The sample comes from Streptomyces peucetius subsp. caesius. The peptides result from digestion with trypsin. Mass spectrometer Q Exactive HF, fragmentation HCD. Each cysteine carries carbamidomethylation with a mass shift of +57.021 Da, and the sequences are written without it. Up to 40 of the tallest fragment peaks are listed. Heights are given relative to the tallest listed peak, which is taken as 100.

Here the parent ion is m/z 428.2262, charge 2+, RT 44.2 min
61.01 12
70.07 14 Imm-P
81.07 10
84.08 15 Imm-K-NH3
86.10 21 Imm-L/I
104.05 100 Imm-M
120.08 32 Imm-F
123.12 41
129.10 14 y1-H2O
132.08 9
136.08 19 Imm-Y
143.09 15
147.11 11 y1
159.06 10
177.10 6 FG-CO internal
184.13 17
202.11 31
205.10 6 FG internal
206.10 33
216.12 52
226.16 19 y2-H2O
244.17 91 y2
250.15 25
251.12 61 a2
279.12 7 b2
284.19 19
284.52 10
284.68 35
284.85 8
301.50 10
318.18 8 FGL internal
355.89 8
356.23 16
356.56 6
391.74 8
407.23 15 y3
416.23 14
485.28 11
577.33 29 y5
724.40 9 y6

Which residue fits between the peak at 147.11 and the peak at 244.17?
The residue matching the gap of 97.06 is proline (P), residue mass 97.05.

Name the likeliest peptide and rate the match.
MFGLYPK - firm